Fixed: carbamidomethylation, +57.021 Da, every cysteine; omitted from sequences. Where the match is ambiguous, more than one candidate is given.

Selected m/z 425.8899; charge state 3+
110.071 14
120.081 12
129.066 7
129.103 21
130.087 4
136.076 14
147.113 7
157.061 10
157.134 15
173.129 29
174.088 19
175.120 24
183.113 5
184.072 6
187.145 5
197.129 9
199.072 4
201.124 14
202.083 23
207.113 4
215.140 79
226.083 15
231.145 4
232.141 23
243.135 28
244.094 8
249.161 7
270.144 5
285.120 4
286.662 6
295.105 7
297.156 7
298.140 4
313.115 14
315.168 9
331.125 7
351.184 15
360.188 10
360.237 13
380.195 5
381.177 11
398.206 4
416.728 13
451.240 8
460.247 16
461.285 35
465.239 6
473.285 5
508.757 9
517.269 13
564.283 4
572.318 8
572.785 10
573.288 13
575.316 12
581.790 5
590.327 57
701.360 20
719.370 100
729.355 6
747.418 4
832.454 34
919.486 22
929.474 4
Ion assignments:
mz,ion
175.120,y1 +R
575.316,y5
832.454,y8 +VAS
416.728,y8^2
919.486,y9 +S
460.247,y9^2
517.269,y10^2 +N
243.135,b2 +EL
451.240,y9-18^2
508.757,y10-17^2
215.140,a2
297.156,int LNS-18
315.168,int LNS
Match: ELNSVASELSAR
P(correct): 0.55
Measured neutral mass: 1274.648 Da

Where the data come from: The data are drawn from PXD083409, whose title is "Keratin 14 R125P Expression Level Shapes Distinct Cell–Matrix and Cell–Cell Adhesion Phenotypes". Sampled organism(s): Homo sapiens. The sample: material: integrin adhesion complexes from keratinocytes; time: 72 h culture; extract: DTBP-crosslinked integrin adhesion complex isolation, in-gel trypsin digestion. Digested with trypsin. The peptides were measured on Q Exactive HF.